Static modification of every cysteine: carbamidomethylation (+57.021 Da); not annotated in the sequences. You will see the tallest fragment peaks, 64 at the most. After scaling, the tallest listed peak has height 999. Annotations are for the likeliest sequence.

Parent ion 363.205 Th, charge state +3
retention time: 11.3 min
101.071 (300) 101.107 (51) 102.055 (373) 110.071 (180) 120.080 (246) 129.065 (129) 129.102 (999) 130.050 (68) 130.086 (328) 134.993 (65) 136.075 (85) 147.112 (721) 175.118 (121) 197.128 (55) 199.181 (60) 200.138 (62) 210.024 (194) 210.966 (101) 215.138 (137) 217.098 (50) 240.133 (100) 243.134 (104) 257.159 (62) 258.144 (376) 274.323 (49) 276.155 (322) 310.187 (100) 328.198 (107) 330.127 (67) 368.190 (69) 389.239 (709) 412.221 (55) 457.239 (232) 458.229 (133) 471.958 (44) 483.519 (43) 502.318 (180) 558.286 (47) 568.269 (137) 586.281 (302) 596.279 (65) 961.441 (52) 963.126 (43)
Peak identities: a2 = 101.071; imm K = 101.107; imm E = 102.055; b3-H2O²⁺ = 120.080; b2 = 129.065; y1-H2O = 129.102; y1-NH3 = 130.086; y1 = 147.112; int(AK) = 200.138; int(EI-CO) = 215.138; b3-NH3 = 240.133; int(EI) = 243.134; b3 = 257.159; y2-H2O = 258.144; y2 = 276.155; b4-H2O = 310.187; b4 = 328.198; int(AEE) = 330.127; y3 = 389.239; b5 = 457.239; y4 = 502.318; a6 = 558.286; b6-H2O = 568.269; b6 = 586.281
ID: GAKAEEILEK 99%
Modifications: none
Molecular formula: C47H82N12O17
Calculated mass: 1086.5921 Da
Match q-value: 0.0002
Species: Mus musculus
Neutral mass: 1086.593 Da

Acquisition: The sample comes from Mus musculus. Experimental condition: strain: C57BL/6; material: testis lysate; treatment: anti-TSSK2 immunoprecipitation; extract: co-immunoprecipitation on Protein G beads. Digestion of the proteins employed trypsin. Instrument: Q Exactive HF (fragmentation by HCD).